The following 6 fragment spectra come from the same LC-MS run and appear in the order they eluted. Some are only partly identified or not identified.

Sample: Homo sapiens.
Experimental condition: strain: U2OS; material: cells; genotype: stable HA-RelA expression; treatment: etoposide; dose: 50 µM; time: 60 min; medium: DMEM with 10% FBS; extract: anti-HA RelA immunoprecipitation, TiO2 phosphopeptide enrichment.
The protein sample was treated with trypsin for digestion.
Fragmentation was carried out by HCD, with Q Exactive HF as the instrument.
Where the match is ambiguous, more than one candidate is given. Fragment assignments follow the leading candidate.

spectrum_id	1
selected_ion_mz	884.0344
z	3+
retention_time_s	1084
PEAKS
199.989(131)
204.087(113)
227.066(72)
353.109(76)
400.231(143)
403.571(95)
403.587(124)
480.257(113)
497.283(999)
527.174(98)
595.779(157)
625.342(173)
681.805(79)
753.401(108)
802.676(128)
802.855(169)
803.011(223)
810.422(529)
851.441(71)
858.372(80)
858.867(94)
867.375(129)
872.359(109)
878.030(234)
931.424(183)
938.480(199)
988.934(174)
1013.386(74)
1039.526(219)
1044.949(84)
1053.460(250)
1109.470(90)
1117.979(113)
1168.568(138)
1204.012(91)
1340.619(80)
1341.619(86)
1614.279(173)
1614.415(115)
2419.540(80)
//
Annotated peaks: 497.283 [y4] | 810.422 [y7] | 1053.460 [y18^2+] | 878.030 [prec-H2O^3+] | 803.011 [y21^3+ isotope] | 1039.526 [y9] | 938.480 [y8] | 931.424 [y16^2+] | 988.934 [y17^2+] | 625.342 [y5] | 802.855 [y14^2+] | 595.779 [y10^2+] | 400.231 [y3] | 867.375 [y15^2+] | 802.676 [y21^3+] | 480.257 [y4-NH3] | 1117.979 [y19^2+] | 753.401 [y6] | 527.174 [b5-H2O] | 858.867 [y15-NH3^2+] | 1109.470 [y19-NH3^2+] | 1044.949 [y18-NH3^2+] | 858.372 [y15-H2O^2+] | 681.805 [y12^2+] | 1013.386 [b18^2+] | 227.066 [b2-H2O]
Best match: EDGNEEDKENQGDETQGQQPPQR and a sodium ion in place of a proton (+21.982 Da), position not fixed by the fragments
Match confidence: 90%

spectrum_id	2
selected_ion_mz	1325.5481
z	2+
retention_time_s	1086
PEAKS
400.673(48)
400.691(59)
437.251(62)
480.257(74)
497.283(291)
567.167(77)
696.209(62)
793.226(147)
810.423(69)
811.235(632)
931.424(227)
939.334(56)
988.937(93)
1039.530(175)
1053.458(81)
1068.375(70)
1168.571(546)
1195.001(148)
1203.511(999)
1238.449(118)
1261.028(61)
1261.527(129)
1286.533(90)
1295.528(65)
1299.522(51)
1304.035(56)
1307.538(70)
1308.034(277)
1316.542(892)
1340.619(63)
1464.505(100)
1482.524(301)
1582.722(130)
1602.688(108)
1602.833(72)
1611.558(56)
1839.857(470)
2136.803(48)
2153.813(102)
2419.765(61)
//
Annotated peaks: no assignments
Best match: no reliable match

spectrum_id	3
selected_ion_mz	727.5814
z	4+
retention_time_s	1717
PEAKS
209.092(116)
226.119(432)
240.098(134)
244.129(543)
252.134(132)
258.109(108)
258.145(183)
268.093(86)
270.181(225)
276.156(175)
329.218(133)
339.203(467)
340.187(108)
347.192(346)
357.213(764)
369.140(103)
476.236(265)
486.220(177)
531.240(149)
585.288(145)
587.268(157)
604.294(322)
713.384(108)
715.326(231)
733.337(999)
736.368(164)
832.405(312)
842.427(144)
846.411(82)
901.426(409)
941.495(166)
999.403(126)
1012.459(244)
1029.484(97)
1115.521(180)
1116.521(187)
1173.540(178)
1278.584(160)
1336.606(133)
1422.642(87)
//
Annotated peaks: 733.337 [y6] | 357.213 [b3] | 244.129 [b2] | 339.203 [b3-H2O] | 226.119 [b2-H2O] | 901.426 [y8-H3PO4] | 347.192 [y3] | 604.294 [y5] | 832.405 [y7] | 476.236 [y4] | 715.326 [y6-H2O] | 1116.521 [y10-H3PO4] | 258.145 [y2-H2O] | 1173.540 [y11-H3PO4] | 486.220 [internal VEQE] | 276.156 [y2] | 941.495 [b9] | 736.368 [b14^2+] | 587.268 [y5-NH3] | 585.288 [internal PSTAEV] | 842.427 [b8] | 240.098 [internal EQ-H2O] | 1336.606 [y12-H3PO4] | 329.218 [a3] | 999.403 [y8] | 258.109 [internal EQ] | 340.187 [b3-NH3] | 713.384 [b7] | 1029.484 [y9-H3PO4] | 846.411 [b16^2+]
Best match: DKLPSTAEVKEDSAYGSQS[Phospho]VEQEAEK via the M+2 peak
Match confidence: 98%
Molecular formula: C118H190N31O52P; Backbone bonds with an ion: 14 of 25

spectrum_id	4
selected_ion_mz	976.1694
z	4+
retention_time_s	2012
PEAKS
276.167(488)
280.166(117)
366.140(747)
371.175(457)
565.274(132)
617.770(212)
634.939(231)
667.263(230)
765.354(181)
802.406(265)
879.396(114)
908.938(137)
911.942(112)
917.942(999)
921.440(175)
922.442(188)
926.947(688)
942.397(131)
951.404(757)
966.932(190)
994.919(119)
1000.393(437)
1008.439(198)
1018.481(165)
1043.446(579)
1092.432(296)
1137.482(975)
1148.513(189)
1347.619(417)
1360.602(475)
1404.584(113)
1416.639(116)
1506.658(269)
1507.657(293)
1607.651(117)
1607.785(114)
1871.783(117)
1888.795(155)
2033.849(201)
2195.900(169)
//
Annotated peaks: 1137.482 [b11] | 1043.446 [y20-H3PO4^2+] | 276.167 [y2] | 371.175 [internal PLC[Carbamidomethyl]] | 1000.393 [y18^2+] | 1347.619 [b13] | 1092.432 [y20^2+] | 1507.657 [b14] | 802.406 [y7] | 667.263 [y18^3+] | 617.770 [b12^2+] | 1008.439 [b10] | 1148.513 [y22-H3PO4^2+] | 765.354 [b8] | 1018.481 [y9] | 565.274 [b6] | 994.919 [y19-H3PO4^2+] | 879.396 [b9] | 1404.584 [y13-H3PO4]
Best match: AGADIHAENEEPLC[Carbamidomethyl]PLPSPPTSDSDS[Phospho]DSEGPEKDTR via the M+1 peak
Match confidence: 35%
Other contenders: AGADIHAENEEPLC[Carbamidomethyl]PLPSPPTSDS[Phospho]DSDSEGPEKDTR via the M+1 peak, 35%; AGADIHAENEEPLC[Carbamidomethyl]PLPSPPTS[Phospho]DSDSDSEGPEKDTR via the M+1 peak, 10%; AGADIHAENEEPLC[Carbamidomethyl]PLPSPPT[Phospho]SDSDSDSEGPEKDTR via the M+1 peak, 5%

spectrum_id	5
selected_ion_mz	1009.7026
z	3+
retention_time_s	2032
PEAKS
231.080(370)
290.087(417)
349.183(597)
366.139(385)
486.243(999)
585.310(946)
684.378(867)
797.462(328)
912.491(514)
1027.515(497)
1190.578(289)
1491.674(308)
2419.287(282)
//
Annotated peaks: 486.243 [y4] | 585.310 [y5] | 684.378 [y6] | 349.183 [y3] | 912.491 [y8] | 1027.515 [y9] | 797.462 [y7] | 1491.674 [y13] | 1190.578 [y10]
Best match: SGPC[Carbamidomethyl]SSSSDS[Phospho]DSGDEGDEYDDIVVHSSR via the M+1 peak
Match confidence: 15%
Other contenders: SGPC[Carbamidomethyl]SSSS[Phospho]DSDSGDEGDEYDDIVVHSSR via the M+1 peak, 15%; SGPC[Carbamidomethyl]S[Phospho]SSSDSDSGDEGDEYDDIVVHSSR via the M+1 peak, 15%; SGPC[Carbamidomethyl]SS[Phospho]SSDSDSGDEGDEYDDIVVHSSR via the M+1 peak, 15%

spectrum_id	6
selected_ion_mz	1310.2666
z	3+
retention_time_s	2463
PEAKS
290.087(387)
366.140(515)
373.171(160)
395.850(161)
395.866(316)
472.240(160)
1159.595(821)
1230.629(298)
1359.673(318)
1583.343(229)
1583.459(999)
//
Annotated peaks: 1159.595 [y11] | 1359.673 [y13] | 1230.629 [y12] | 373.171 [b4] | 472.240 [b5]
Best match: VDTGVILEEGELKDDGEDS[Phospho]EMQVEAPSDSSVIAQQK via the M+1 peak
Match confidence: 60%